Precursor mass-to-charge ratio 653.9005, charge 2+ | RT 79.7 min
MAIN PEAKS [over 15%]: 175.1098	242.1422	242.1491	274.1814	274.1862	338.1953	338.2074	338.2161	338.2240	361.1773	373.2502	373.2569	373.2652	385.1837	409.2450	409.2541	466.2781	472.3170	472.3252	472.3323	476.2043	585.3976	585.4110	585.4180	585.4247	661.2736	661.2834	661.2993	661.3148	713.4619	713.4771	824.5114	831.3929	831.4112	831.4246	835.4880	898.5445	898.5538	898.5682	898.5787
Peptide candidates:
- (pyro)-QILAGQQIVVVR (very strong)
Modifications: cyclisation to pyroglutamate on the N-terminus
Monoisotopic mass: 1305.7769 Da
Precursor mass error: +7.3 ppm
Matched intensity: 27%
Cleavages seen: 7 of 11
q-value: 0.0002
From protein: 60S ribosomal protein L13a (CHLRE_12g532550v5, A0A2K3D4X3)
Residues: 12-23
Fragment ions: y_2 +VR at 274.1862, y_3 +V at 373.2569, y_4 +V at 472.3252, y_5 +I at 585.4110, y_6 +Q at 713.4619, y_8 +GQ at 898.5445, b_3 +(pyro)-QIL at 338.2074, b_4 +A at 409.2450, y_7-NH3 at 824.5114, internal LAG at 242.1491, internal AGQQ at 385.1837

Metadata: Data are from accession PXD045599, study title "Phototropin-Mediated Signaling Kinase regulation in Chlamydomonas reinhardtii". Sampled organism(s): Chlamydomonas reinhardtii. enzyme=trypsin. Run on TripleTOF 5600.